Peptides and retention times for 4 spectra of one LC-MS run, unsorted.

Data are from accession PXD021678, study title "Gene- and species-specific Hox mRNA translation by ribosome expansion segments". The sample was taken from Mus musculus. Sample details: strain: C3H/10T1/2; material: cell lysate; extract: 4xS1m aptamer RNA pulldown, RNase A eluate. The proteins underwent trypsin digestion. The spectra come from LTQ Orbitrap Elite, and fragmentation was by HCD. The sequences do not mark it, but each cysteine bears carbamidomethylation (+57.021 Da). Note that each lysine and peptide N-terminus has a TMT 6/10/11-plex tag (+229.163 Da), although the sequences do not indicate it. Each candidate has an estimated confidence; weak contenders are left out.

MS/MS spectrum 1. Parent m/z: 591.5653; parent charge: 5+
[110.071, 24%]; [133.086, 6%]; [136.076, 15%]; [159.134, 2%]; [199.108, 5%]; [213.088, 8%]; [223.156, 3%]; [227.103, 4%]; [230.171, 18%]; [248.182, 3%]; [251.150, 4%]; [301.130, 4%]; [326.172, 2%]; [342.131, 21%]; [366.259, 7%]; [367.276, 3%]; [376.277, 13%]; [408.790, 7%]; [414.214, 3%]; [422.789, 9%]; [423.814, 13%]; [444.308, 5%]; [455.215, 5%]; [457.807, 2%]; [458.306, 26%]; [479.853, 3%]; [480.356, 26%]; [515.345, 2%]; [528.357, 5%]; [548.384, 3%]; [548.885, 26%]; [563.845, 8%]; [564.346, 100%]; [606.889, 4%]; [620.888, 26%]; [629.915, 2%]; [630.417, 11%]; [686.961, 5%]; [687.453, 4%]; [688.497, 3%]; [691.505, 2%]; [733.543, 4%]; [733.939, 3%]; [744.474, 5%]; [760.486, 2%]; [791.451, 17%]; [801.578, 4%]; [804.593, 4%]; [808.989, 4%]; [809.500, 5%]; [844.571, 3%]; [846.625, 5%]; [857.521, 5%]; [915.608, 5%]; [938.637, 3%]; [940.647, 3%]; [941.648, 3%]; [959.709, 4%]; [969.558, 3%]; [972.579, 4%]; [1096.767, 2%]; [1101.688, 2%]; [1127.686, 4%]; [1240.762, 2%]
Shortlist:
1. SKGLAPDLPEDLYHLIKK: 0.99
Labelled peaks: 110.071 immonium H, 136.076 immonium Y, 199.108 int(PE-CO), 213.088 int(PD), 223.156 int(HL-CO), 227.103 int(PE), 230.171 intact tag, 251.150 int(HL), 301.130 int(YH), 326.172 int(PDL), 342.131 int(PED), 366.259 y5+++, 376.277 y1, 414.214 int(LYH), 422.789 b4++, 423.814 y3++, 455.215 int(DLPE), 458.306 b5++, 480.356 y4++, 548.885 y5++, 564.346 b7++, 620.888 b8++, 630.417 y6++, 686.961 y7++, 733.543 y2, 733.939 b10++, 744.474 y8++, 791.451 b11++, 808.989 y9++, 844.571 b4, 846.625 y3, 857.521 y10++, 915.608 b5, 959.709 y4, 1096.767 y5, 1127.686 b7, 1240.762 b8
Elution time: 190.5 minutes

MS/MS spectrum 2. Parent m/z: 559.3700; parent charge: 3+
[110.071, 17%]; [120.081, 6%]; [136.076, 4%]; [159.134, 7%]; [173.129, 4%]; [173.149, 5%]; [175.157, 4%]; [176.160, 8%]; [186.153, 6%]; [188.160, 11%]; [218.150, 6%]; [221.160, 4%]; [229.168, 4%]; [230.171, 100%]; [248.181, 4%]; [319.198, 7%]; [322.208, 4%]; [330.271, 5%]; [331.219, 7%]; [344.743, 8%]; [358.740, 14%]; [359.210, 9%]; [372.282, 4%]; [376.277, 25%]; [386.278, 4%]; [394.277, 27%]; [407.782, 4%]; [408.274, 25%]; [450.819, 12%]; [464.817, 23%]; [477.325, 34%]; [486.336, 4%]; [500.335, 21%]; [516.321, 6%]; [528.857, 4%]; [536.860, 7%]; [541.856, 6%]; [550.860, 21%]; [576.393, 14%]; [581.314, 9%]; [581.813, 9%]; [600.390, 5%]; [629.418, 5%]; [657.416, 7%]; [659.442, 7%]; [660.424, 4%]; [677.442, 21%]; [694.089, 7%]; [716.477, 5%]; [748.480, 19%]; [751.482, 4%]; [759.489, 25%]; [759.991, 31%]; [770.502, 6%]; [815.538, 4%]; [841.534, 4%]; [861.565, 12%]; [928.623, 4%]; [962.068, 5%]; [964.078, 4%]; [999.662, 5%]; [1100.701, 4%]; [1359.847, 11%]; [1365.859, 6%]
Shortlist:
1. EKVLATVTK: 0.99
Labelled peaks: 230.171 intact tag, 331.219 a1, 358.740 b2++, 359.210 b1, 376.277 y1, 408.274 b3++, 464.817 b4++, 477.325 y2, 500.335 b5++, 541.856 b6-H2O++, 550.860 b6++, 576.393 y3, 600.390 b7++, 659.442 y8++, 677.442 y4, 716.477 b2, 748.480 y5, 815.538 b3, 861.565 y6, 928.623 b4, 999.662 b5, 1100.701 b6
Elution time: 138.8 minutes

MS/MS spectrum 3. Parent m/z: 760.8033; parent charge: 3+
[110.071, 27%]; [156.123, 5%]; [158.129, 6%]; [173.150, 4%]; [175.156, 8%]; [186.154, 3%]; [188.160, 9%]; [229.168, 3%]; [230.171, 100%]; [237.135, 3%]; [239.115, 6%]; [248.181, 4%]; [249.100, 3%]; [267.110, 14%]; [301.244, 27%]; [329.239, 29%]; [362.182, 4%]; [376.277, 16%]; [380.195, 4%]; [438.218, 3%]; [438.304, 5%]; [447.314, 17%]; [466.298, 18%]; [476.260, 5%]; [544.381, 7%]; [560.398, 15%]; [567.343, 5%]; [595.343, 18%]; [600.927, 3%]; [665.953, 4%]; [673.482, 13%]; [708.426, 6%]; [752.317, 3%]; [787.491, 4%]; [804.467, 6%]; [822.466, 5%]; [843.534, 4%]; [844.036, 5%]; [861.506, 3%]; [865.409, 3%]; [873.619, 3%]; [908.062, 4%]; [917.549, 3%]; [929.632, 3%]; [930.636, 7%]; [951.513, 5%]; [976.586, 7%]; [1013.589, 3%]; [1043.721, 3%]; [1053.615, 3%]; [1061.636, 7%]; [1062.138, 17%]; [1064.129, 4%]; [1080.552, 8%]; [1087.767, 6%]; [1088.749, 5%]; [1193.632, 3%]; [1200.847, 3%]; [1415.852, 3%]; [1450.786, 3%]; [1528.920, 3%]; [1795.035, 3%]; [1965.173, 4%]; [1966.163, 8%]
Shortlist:
1. VHELNEEIGKLLAK: 0.99
Labelled peaks: 110.071 immonium H, 230.171 intact tag, 239.115 int(HE-CO), 249.100 int(HE-H2O), 267.110 int(HE), 301.244 a1, 329.239 b1, 362.182 int(HEL-H2O), 376.277 y1, 380.195 int(HEL), 438.304 a2, 447.314 y2, 466.298 b2, 476.260 b6++, 544.381 y6++, 560.398 y3, 567.343 a3, 595.343 b3, 600.927 y7++, 673.482 y4, 708.426 b4, 804.467 b10++, 822.466 b5, 843.534 y11++, 844.036 y11++ isotope, 908.062 y12++, 917.549 b12++, 951.513 b6, 976.586 y13++, 1080.552 b7, 1087.767 y6, 1193.632 b8, 1200.847 y7
Elution time: 178.8 minutes

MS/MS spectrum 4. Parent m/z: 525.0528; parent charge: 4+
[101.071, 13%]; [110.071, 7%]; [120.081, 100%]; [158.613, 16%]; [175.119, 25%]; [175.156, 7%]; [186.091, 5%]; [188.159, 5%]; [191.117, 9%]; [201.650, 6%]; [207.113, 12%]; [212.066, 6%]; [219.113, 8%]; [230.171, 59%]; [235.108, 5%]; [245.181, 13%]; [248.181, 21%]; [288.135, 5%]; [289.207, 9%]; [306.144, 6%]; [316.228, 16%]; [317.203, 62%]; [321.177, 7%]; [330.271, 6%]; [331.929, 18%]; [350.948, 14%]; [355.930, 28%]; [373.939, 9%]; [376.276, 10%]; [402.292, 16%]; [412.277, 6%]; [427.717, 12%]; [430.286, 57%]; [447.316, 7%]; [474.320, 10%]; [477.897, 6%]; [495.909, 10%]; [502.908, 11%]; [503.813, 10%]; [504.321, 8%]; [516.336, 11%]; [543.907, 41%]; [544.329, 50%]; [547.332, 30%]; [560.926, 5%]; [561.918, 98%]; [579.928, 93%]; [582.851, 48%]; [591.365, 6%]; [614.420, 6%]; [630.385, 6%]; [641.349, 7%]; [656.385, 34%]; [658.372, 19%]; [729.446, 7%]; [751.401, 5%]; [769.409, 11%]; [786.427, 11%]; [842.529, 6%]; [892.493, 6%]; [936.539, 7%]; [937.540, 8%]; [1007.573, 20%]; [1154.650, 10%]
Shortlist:
1. SLNNQFASFIDKVR: 0.99
Labelled peaks: 101.071 immonium Q, 120.081 immonium F, 175.119 y1, 191.117 int(FA-CO), 207.113 int(SF-CO), 219.113 int(FA), 230.171 intact tag, 235.108 int(SF), 288.135 int(FAS-H2O), 289.207 a1, 306.144 int(FAS), 316.228 y3++, 317.203 b1, 402.292 a2, 412.277 b2-H2O, 430.286 b2, 503.813 y6++, 516.336 a3, 544.329 b3, 547.332 y7++, 582.851 y8++, 614.420 y3-NH3, 641.349 b4-NH3, 656.385 y9++, 658.372 b4, 729.446 y4-NH3, 769.409 b5-NH3, 786.427 b5, 842.529 y5-NH3
Elution time: 176.9 minutes